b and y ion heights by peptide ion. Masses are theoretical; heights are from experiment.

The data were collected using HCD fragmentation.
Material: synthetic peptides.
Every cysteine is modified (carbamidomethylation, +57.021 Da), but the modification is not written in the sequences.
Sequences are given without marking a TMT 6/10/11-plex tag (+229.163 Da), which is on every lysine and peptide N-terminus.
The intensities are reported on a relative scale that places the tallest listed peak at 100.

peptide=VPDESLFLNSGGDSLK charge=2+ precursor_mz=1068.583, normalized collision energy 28
329.239 100 "b1"
376.276 22 "y1"
489.360 4 "y2"
541.318 34 "b3"
576.392 49 "y3"
670.361 11 "b4"
748.440 4 "y5"
757.393 4 "b5"
805.462 10 "y6"
870.477 12 "b6"
892.494 14 "y7"
904.467 36 "y15 2+"
1006.537 21 "y8"
1017.545 11 "b7"
1119.621 15 "y9"
1130.630 11 "b8"
1244.672 4 "b9"
1266.689 12 "y10"
1331.704 3 "b10"
1379.773 3 "y11"
1466.805 8 "y12"
1560.774 15 "b13"
1595.848 11 "y13"
1807.927 24 "y15"

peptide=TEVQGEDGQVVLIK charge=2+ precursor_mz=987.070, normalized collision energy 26
331.218 13 "b1"
376.276 100 "y1"
460.260 36 "b2"
489.360 45 "y2"
559.329 37 "b3"
602.444 58 "y3"
687.387 41 "b4"
701.512 27 "y4"
744.409 11 "b5"
800.581 14 "y5"
873.452 28 "b6"
928.639 4 "y6"
985.661 86 "y7"
988.478 94 "b7"
1045.500 6 "b8"
1100.688 22 "y8"
1173.558 24 "b9"
1229.730 5 "y9"
1272.627 26 "b10"
1286.752 29 "y10"
1371.695 40 "b11"
1414.810 23 "y11"
1484.779 31 "b12"
1513.879 15 "y12"
1597.864 36 "b13"
1642.921 4 "y13"

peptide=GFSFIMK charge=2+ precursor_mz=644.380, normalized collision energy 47
287.192 84 "b1"
376.276 66 "y1"
434.260 57 "b2"
507.316 33 "y2"
521.292 100 "b3"
620.400 9 "y3"
668.361 48 "b4"
781.445 6 "b5"

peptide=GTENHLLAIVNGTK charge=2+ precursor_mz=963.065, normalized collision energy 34
287.192 7 "b1"
376.276 61 "y1"
388.239 14 "b2"
477.323 13 "y2"
517.282 34 "b3"
533.298 18 "b8 2+"
534.345 39 "y3"
631.325 56 "b4"
648.388 74 "y4"
747.456 75 "y5"
768.384 100 "b5"
860.540 50 "y6"
881.468 86 "b6"
931.577 78 "y7"
994.552 83 "b7"
1044.661 77 "y8"
1065.589 64 "b8"
1157.745 37 "y9"
1178.673 53 "b9"
1277.741 20 "b10"
1294.804 25 "y10"
1391.784 20 "b11"

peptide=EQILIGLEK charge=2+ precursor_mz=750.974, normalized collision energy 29
359.213 28 "b1"
376.276 46 "y1"
487.271 27 "b2"
505.318 16 "y2"
600.355 54 "b3"
618.402 16 "y3"
675.424 100 "y4"
713.440 57 "b4"
788.508 56 "y5"
826.524 70 "b5"
883.545 13 "b6"
901.592 48 "y6"
996.629 18 "b7"
1014.676 19 "y7"
1125.672 29 "b8"
1142.735 22 "y8"

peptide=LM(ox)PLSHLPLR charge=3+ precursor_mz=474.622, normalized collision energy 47
175.119 48 "y1"
193.132 2 "y3 2+"
288.203 4 "y2"
318.203 3 "y5 2+"
343.254 100 "b1"
385.256 49 "y3"
490.290 39 "b2"
498.340 18 "y4"
635.399 6 "y5"
700.427 2 "b4"
722.431 8 "y6"
787.459 1 "b5"
835.515 1 "y7"